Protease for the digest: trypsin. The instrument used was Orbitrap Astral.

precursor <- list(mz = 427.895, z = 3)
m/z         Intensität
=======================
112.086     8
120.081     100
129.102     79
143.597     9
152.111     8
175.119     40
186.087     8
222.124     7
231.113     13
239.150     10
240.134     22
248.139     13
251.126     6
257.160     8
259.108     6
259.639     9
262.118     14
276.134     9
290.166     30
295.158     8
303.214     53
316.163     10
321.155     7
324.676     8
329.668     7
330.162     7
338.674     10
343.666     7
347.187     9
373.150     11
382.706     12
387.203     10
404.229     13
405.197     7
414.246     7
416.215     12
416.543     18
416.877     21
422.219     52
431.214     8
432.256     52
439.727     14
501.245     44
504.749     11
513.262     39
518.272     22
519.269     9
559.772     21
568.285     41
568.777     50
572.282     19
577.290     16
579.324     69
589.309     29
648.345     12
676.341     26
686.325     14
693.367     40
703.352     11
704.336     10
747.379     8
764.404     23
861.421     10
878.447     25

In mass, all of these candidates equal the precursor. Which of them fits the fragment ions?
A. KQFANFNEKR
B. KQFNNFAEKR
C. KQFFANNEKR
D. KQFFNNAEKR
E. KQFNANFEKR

Option: E; peptide: KQFNANFEKR.

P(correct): 0.99
Labelled peaks:
ion	m/z
imm. R-NH3	112.086
b2-H2O++	120.081
y2-NH3++	143.597
y2++	152.111
y1+	175.119
internal NA	186.087
b2-H2O+	239.150
b2-NH3+	240.134
internal QF-CO	248.139
b4-NH3++	251.126
b2+	257.160
b4++	259.639
internal FN	262.118
internal QF	276.134
y4++	290.166
b5++	295.158
y2+	303.214
y5-NH3++	338.674
b6-NH3++	343.666
y5++	347.187
y6++	382.706
b3-NH3+	387.203
b3+	404.229
y3-H2O+	414.246
parent-NH3+++	422.219
y7-NH3++	431.214
y3+	432.256
y7++	439.727
b4-NH3+	501.245
y8-NH3++	504.749
y8++	513.262
b4+	518.272
y9-H2O++	568.285
y9-NH3++	568.777
b5-NH3+	572.282
y9++	577.290
y4+	579.324
b5+	589.309
y5-NH3+	676.341
b6-NH3+	686.325
y5+	693.367
b6+	703.352
y6-NH3+	747.379
y6+	764.404
y7-NH3+	861.421
y7+	878.447